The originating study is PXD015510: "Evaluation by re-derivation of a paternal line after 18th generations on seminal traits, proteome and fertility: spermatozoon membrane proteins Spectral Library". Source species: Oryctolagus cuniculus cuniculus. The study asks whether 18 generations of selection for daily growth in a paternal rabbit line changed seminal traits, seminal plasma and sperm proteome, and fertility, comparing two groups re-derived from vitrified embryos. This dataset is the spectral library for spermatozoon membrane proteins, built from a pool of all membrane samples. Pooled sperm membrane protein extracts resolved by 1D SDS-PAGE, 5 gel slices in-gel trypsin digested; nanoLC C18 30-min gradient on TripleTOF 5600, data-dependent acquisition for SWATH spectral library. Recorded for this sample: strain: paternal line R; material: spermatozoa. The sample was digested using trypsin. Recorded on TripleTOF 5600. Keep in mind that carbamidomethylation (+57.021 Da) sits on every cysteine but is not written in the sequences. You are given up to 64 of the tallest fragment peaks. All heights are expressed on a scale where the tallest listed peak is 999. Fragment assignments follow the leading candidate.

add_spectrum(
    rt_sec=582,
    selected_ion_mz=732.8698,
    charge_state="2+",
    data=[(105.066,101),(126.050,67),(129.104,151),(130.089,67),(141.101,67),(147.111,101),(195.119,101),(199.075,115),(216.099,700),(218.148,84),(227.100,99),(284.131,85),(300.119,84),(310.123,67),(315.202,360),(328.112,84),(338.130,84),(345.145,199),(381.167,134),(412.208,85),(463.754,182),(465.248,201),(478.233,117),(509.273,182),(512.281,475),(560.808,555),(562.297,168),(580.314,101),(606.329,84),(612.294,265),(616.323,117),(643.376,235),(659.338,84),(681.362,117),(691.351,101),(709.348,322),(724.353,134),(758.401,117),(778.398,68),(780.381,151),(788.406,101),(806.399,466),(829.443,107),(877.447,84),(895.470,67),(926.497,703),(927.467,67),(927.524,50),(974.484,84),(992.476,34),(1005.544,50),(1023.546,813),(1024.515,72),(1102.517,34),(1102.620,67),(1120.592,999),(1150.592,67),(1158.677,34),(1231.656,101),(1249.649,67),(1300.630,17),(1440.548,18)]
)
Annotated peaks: {"y1": 147.111, "y2": 218.148, "y3": 315.202, "y6": 643.376, "y7": 758.401, "y8": 829.443, "y9": 926.497, "y9(2+)": 463.754, "y10": 1023.546, "y10(2+)": 512.281, "y11": 1120.592, "y11(2+)": 560.808, "y12": 1249.649, "b2": 216.099, "b3": 345.145, "y1-H2O": 129.104, "y1-NH3": 130.089, "y10-H2O": 1005.544, "y12-H2O": 1231.656, "y12-H2O(2+)": 616.323, "b2-NH3": 199.075, "b3-NH3": 328.112, "b13-H2O": 1300.630, "prec-NH3(2+)": 724.353, "int PPPAD": 478.233, "int PPADK": 509.273, "int PPADKA": 580.314, "int PPPADK": 606.329}
What it could be:
1) SQEPPPADKAEPAK - 0.99
Chemical formula: C63H101N17O23
Error: -0.4 ppm
Bond coverage: 10 of 13
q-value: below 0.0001
Organism: Oryctolagus cuniculus
Neutral mass: 1463.725 Da